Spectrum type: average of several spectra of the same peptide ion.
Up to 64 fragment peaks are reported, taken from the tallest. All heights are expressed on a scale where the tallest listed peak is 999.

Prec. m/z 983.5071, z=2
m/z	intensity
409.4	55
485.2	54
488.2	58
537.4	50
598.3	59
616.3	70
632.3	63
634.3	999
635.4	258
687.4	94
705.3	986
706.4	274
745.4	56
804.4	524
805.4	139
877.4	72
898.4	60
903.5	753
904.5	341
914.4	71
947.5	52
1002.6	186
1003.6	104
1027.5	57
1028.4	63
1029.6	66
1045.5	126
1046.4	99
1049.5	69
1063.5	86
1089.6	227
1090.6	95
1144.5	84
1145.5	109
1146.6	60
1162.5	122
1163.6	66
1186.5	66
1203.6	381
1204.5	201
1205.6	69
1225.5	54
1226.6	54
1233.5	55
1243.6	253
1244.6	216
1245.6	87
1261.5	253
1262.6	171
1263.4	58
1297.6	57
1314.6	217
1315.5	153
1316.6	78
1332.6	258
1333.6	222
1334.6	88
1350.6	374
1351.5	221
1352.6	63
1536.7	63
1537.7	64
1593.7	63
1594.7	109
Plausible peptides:
  LSATGWFNSVVVAPQFDK (0.99)
Mods: none
Molecular formula: C92H136N22O26
Bond coverage: 10 of 17
Taxon: Escherichia coli
Residues whose order the peaks leave open: L1-T4, P14-K18
Peak assignments: 598.3 [b(6)-H2O], 634.3 [y(5)], 635.4 [y(5) iso1], 687.4 [y(6)-H2O], 705.3 [y(6)], 706.4 [y(6) iso1], 745.4 [b(7)-H2O], 804.4 [y(7)], 805.4 [y(7) iso1], 877.4 [b(8)], 903.5 [y(8)], 904.5 [y(8) iso1], 947.5 [b(9)-NH3], 1002.6 [y(9)], 1003.6 [y(9) iso1], 1045.5 [b(10)-H2O], 1046.4 [b(10)-H2O iso1], 1063.5 [b(10)], 1089.6 [y(10)], 1090.6 [y(10) iso1], 1144.5 [b(11)-H2O], 1145.5 [b(11)-NH3], 1146.6 [b(11)-NH3 iso1], 1162.5 [b(11)], 1163.6 [b(11) iso1], 1186.5 [y(11)-NH3], 1203.6 [y(11)], 1204.5 [y(11) iso1], 1243.6 [b(12)-H2O], 1261.5 [b(12)], 1262.6 [b(12) iso1], 1314.6 [b(13)-H2O], 1315.5 [b(13)-H2O iso1], 1332.6 [b(13)], 1350.6 [y(12)], 1351.5 [y(12) iso1], 1536.7 [y(13)], 1537.7 [y(13) iso1], 1593.7 [y(14)]

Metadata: Taxon: Escherichia coli. Precursors were fragmented using CID. Fragment m/z values are accurate only to about 0.5.